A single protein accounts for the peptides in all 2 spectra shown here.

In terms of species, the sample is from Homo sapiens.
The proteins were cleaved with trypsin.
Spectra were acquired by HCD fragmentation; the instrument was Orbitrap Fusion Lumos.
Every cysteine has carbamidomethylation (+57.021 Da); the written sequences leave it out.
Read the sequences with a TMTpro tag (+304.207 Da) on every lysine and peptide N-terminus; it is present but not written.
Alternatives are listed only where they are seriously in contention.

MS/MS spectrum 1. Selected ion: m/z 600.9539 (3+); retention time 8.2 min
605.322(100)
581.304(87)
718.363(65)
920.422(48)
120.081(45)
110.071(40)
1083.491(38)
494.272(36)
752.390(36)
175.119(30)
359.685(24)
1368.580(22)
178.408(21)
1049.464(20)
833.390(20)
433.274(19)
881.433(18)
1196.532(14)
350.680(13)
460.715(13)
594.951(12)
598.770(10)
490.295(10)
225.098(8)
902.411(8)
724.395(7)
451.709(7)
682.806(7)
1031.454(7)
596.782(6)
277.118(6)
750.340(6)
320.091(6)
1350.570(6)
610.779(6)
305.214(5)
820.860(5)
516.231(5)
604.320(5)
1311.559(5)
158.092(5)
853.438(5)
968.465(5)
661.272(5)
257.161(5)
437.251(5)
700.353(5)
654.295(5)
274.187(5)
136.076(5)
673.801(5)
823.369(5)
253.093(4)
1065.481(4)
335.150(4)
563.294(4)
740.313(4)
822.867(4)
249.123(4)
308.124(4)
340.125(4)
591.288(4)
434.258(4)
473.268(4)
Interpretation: QGDFESDHSGYVR
Match probability: 99%
Matched peaks:
* 110.071 = H immonium
* 120.081 = F immonium
* 136.076 = Y immonium
* 158.092 = y1-NH3
* 175.119 = y1
* 225.098 = HS internal
* 249.123 = FE-CO internal
* 253.093 = DH internal
* 257.161 = y2-NH3
* 274.187 = y2
* 277.118 = FE internal
* 305.214 = tag ion
* 308.124 = SGY internal
* 340.125 = SDH internal
* 350.680 = y6-H2O^2
* 359.685 = y6^2
* 433.274 = b1
* 437.251 = y3
* 451.709 = y8-H2O^2
* 460.715 = y8^2
* 473.268 = b2-NH3
* 490.295 = b2
* 494.272 = y4
* 516.231 = y9-H2O^2
* 563.294 = y5-H2O
* 581.304 = y5
* 594.951 = p-H2O^3
* 598.770 = y10^2
* 605.322 = b3
* 610.779 = b8^2
* 654.295 = b9^2
* 673.801 = b10-H2O^2
* 682.806 = b10^2
* 700.353 = y6-H2O
* 718.363 = y6
* 724.395 = a4
* 752.390 = b4
* 833.390 = y7
* 853.438 = a5
* 881.433 = b5
* 902.411 = y8-H2O
* 920.422 = y8
* 968.465 = b6
* 1031.454 = y9-H2O
* 1049.464 = y9
* 1065.481 = b7-H2O
* 1083.491 = b7
* 1196.532 = y10
* 1311.559 = y11
* 1350.570 = y12-H2O
* 1368.580 = y12

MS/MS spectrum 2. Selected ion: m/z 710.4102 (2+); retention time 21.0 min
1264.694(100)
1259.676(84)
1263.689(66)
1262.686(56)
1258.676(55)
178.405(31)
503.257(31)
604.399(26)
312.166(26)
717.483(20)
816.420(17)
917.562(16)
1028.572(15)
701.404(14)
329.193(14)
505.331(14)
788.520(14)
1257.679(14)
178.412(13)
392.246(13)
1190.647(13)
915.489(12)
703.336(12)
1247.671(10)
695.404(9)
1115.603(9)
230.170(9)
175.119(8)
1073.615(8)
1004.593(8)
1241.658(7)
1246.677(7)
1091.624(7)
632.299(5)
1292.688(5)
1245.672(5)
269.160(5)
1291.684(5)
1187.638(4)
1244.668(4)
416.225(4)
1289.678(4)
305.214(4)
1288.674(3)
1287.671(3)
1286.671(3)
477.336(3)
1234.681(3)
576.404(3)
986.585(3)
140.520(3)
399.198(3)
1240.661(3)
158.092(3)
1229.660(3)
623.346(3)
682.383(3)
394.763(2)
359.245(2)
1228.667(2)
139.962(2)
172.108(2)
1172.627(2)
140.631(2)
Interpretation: SLVLAESSPGR
Match probability: 99%
Matched peaks:
* 158.092 = y1-NH3
* 175.119 = y1
* 305.214 = tag ion
* 312.166 = y3-NH3
* 329.193 = y3
* 392.246 = b1
* 399.198 = y4-NH3
* 416.225 = y4
* 477.336 = a2
* 503.257 = y5
* 505.331 = b2
* 576.404 = a3
* 604.399 = b3
* 632.299 = y6
* 701.404 = p-H2O^2
* 703.336 = y7
* 717.483 = b4
* 788.520 = b5
* 816.420 = y8
* 915.489 = y9
* 917.562 = b6
* 986.585 = b7-H2O
* 1004.593 = b7
* 1028.572 = y10
* 1073.615 = b8-H2O
* 1091.624 = b8

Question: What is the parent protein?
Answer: Structural maintenance of chromosomes flexible hinge domain-containing protein 1 (SMCHD1, A6NHR9).